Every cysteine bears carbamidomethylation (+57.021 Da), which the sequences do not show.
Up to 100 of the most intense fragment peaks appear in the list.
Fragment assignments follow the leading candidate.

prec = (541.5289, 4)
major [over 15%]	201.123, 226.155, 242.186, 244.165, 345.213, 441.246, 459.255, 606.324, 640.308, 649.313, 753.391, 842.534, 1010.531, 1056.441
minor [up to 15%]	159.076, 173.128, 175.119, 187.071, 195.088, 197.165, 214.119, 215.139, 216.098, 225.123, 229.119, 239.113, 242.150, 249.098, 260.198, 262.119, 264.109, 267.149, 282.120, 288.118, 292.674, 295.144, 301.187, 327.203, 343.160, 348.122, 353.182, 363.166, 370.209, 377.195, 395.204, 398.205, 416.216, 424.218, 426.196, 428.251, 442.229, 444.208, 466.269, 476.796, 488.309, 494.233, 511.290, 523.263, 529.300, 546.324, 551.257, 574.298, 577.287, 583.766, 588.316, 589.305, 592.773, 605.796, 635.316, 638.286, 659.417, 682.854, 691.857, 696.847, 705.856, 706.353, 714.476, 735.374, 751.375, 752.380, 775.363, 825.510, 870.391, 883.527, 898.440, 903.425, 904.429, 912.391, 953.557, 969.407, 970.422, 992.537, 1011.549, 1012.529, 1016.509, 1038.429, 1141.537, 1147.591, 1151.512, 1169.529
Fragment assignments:
* 244.17 = y2
* 606.32 = y5
* 459.26 = y4
* 753.39 = y6
* 640.31 = b12-18^2
* 345.21 = y3
* 1010.53 = y9
* 242.19 = b2
* 441.25 = y4-18
* 649.31 = b12^2
* 226.16 = y2-18
* 201.12 = internal-SL
* 242.15 = internal-LQ
* 529.30 = b5
* 262.12 = internal-FN
* 775.36 = b7
* 588.32 = y5-18
* 442.23 = y4-17
* 1147.59 = y10
* 1016.51 = b9
* 173.13 = internal-SL-28
* 589.31 = y5-17
* 267.15 = internal-FF-28
* 195.09 = internal-HG
* 752.38 = y13^2
* 605.80 = b11^2
* 511.29 = b5-18
* 574.30 = y10^2
* 282.12 = internal-HGS
* 696.85 = b13-18^2
* 159.08 = internal-GE-28
* 187.07 = internal-GE
* 288.12 = internal-GET
* 348.12 = internal-TMD
* 706.35 = b13^2 iso1
* 216.10 = internal-NT
* 363.17 = internal-FNT
* 327.20 = y3-18
* 295.14 = internal-FF
* 705.86 = b13^2
* 494.23 = internal-DLQH
* 377.20 = y6^2
* 577.29 = b10^2
* 428.25 = b4
* 395.20 = internal-HGSL
* 264.11 = internal-HGS-18
* 735.37 = y6-18
* 229.12 = internal-DL
* 416.22 = internal-KGET
Rank 1: LKGETMDLQHGSLFFNTPK (0.99)
Elemental formula: C97H151N25O29S
Calculated monoisotopic mass: 2162.0830 Da
Mass error: +1.6 ppm
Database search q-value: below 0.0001
Precursor neutral mass: 2162.086 Da
Order taken from the database: L1-K2, G3-E4, L8-Q9, P18-K19

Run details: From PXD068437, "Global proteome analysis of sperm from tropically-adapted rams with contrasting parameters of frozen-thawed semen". Source species: Ovis aries. Conditions of this sample: strain: hair sheep. Digestion protease: trypsin. Instrument: Q Exactive Plus.